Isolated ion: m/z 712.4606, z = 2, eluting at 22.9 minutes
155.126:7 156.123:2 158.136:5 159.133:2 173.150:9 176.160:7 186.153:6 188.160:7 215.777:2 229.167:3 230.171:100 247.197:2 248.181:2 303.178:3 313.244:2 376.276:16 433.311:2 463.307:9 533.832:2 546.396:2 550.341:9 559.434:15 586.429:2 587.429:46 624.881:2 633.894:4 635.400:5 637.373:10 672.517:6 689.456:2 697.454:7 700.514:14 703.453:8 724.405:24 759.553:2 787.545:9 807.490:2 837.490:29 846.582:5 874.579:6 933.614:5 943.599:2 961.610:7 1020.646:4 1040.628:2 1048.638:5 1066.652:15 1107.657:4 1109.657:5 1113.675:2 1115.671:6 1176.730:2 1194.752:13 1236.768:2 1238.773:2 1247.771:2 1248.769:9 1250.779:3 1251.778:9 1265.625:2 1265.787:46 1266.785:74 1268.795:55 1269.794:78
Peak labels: 376.276 = y1; 463.307 = y2; 550.341 = y3; 637.373 = y4; 724.405 = y5; 837.490 = y6; 587.429 = b1; 700.514 = b2; 787.545 = b3; 874.579 = b4; 961.610 = b5; 1048.638 = b6; 943.599 = b5-H2O; 559.434 = a1; 672.517 = a2; 759.553 = a3; 846.582 = a4; 933.614 = a5; 1020.646 = a6; 703.453 = precursor-H2O 2+; 230.171 = cleaved tag
Proposed sequence: [+229.1629]-K[+229.1629]LSSSSK[+229.1629] [0.99]
Modifications: a TMT 6/10/11-plex tag on the N-terminus, a TMT 6/10/11-plex tag on K1 and a TMT 6/10/11-plex tag on K7
Formula: C54[13C]12H117N12[15N]3O18
Mass error: +3.6 ppm
Share of listed intensity explained: 44%
Backbone bonds with an ion: 6 of 6
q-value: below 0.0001
Protein: Obscurin (Obscn, A2AAJ9)
Protein's organism: Mus musculus

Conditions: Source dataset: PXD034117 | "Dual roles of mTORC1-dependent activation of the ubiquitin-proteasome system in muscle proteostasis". The sample under study is from Mus musculus. enzyme=trypsin. The peptides were measured on Q Exactive HF.